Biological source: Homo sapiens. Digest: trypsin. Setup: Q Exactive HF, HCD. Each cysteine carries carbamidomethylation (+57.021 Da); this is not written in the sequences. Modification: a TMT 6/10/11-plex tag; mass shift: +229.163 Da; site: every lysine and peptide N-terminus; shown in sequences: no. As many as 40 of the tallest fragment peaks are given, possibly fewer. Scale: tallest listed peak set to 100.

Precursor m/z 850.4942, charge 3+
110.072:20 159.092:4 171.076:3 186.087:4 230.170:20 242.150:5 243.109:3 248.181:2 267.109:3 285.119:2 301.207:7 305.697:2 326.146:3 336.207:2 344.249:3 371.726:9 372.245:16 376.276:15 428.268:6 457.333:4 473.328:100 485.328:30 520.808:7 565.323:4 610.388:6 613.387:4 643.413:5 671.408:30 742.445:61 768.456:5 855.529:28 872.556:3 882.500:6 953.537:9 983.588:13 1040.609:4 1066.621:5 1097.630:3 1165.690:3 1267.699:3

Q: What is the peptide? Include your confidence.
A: AALWALQGGTSVVIANGTHPK (99%)

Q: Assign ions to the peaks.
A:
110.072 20 immonium H
159.092 4 immonium W
171.076 3 ?
186.087 4 internal QG
230.170 20 cleaved tag
242.150 5 internal LQ
243.109 3 internal QGG
248.181 2 ?
267.109 3 ?
285.119 2 ?
301.207 7 b1
305.697 2 y3++
326.146 3 ?
336.207 2 ?
344.249 3 a2
371.726 9 ?
372.245 16 b2
376.276 15 y1
428.268 6 ?
457.333 4 a3
473.328 100 y2
485.328 30 b3
520.808 7 ?
565.323 4 ?
610.388 6 y3
613.387 4 ?
643.413 5 a4
671.408 30 b4
742.445 61 b5
768.456 5 y5
855.529 28 b6
872.556 3 ?
882.500 6 y6
953.537 9 y7
983.588 13 b7
1040.609 4 b8
1066.621 5 y8
1097.630 3 b9
1165.690 3 y9
1267.699 3 b11-H2O

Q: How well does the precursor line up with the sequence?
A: Computed m/z 850.4917, giving +3.0 ppm error.

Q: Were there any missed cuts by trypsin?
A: None present.